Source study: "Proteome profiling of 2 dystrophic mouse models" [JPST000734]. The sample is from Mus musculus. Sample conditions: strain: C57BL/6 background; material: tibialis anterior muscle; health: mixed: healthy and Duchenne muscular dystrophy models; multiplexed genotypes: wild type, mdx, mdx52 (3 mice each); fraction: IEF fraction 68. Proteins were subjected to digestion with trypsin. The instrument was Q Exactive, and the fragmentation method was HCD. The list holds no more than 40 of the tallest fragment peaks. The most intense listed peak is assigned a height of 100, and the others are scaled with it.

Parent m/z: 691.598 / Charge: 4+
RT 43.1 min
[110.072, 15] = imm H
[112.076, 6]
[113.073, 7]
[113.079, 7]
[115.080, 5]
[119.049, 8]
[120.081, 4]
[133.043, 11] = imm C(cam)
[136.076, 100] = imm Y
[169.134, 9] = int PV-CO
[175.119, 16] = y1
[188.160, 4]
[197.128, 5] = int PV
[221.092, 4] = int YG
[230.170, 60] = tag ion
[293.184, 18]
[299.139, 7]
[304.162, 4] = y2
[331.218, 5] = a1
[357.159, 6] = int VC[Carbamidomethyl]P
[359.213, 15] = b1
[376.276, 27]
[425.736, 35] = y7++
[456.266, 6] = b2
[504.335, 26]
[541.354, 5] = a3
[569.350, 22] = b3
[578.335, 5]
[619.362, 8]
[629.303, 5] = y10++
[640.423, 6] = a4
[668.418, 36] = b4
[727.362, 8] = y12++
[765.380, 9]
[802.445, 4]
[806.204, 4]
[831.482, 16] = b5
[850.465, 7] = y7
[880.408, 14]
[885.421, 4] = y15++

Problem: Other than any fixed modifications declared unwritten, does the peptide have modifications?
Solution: Yes, this peptide has a TMT 6/10/11-plex tag on the N-terminus and carbamidomethylation on C9.

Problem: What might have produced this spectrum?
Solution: [TMT6plex]-EPLVYYGVC[Carbamidomethyl]PVYEDGPVRHER
Confidence: 99%

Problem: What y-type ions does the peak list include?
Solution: y1, y2, y7, y10, y12 and y15.

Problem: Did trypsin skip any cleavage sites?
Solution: 1 (after R18).

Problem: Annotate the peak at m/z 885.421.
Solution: m/z 885.421 is assigned as y15++, that is, the last 15 residues (GVCPVYEDGPVRHER), charge 2+.

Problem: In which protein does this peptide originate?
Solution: Ankyrin repeat and LEM domain-containing protein 2 (Ankle2, Q6P1H6), residues 202 to 222.